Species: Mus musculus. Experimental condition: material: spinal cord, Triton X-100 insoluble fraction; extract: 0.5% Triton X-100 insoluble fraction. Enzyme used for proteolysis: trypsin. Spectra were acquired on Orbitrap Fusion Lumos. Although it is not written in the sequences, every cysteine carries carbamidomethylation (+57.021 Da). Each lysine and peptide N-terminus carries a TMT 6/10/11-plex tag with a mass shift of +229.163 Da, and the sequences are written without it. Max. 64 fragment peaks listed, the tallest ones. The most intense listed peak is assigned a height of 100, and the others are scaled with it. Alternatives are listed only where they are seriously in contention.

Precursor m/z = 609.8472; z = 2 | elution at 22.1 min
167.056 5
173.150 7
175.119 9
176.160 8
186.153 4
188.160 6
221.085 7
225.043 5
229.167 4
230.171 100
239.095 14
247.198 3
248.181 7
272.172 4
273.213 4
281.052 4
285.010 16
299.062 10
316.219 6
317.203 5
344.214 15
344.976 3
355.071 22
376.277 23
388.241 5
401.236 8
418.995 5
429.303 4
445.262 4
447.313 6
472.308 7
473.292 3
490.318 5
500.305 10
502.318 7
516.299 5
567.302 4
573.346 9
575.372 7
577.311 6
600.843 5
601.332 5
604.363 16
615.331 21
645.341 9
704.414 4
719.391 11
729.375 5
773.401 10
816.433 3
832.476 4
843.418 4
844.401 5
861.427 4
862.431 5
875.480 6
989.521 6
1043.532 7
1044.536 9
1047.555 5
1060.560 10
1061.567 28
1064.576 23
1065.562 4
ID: NGVDNNK - high
PTMs: only the fixed ones; Chemical formula: C45[13C]8H89N13[15N]2O17; Precursor error: +2.3 ppm; Intensity explained: 42%; Backbone bonds with an ion: 6 of 6; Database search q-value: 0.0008; Protein match: Septin-7 (Septin7, O55131); Measured neutral mass: 1217.680 Da; Residues whose order the peaks leave open: none
Ions assigned:
230.17  whole tag
376.28  y1
615.33  b4
604.36  y3
344.21  b1
719.39  y4
500.31  b3
401.24  b2
472.31  a3
316.22  a1
875.48  y6
600.84  precursor-H2O^2+
490.32  y2
601.33  precursor-NH3^2+
729.38  b5
843.42  b6
473.29  y2-NH3